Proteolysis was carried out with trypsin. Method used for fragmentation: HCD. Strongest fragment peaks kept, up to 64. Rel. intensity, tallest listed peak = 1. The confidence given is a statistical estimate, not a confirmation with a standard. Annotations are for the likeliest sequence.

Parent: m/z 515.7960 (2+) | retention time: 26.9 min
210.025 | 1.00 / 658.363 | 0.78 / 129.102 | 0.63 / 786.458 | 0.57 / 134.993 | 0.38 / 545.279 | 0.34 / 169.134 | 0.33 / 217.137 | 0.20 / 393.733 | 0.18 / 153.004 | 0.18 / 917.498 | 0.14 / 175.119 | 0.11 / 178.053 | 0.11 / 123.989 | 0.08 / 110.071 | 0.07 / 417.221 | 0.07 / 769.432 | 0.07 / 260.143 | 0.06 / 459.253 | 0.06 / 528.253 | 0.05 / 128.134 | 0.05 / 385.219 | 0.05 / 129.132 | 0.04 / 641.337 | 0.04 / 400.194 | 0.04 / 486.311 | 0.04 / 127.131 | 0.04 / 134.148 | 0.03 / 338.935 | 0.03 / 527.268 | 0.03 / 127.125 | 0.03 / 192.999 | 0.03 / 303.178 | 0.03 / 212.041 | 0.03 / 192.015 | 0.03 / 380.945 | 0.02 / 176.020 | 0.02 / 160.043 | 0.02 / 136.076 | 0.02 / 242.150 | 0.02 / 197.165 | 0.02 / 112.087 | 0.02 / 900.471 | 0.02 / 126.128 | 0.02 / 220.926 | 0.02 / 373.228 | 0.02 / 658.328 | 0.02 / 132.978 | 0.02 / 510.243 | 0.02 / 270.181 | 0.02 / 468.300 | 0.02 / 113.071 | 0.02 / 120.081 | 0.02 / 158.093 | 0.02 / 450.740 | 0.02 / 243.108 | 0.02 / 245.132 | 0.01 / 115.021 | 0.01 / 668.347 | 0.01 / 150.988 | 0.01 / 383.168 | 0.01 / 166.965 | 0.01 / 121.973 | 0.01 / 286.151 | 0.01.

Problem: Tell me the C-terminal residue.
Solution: Arginine [R].

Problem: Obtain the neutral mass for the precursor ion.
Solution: Computed: 1029.577 Da. Method: (m/z − 1.00728) × 2.

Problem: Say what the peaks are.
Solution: 175.12 is y1 | 303.18 is y2 | 417.22 is y3 | 545.28 is y4 | 658.36 is y5 | 786.46 is y6 | 393.73 is y6^2 | 917.50 is y7 | 459.25 is y7^2 | 245.13 is b2 | 373.23 is b3 | 486.31 is b4 | 158.09 is y1-17 | 286.15 is y2-17 | 400.19 is y3-17 | 527.27 is y4-18 | 528.25 is y4-17 | 641.34 is y5-17 | 769.43 is y6-17 | 385.22 is y6-17^2 | 900.47 is y7-17 | 450.74 is y7-17^2 | 468.30 is b4-18 | 217.14 is a2 | 242.15 is internal LQ | 243.11 is internal QN | 260.14 is internal MK | 112.09 is R-17 immonium

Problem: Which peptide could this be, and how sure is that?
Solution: LMKLQNQR (high, 99%)

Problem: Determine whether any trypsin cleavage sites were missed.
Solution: Cleavage was missed after K3, for a total of 1.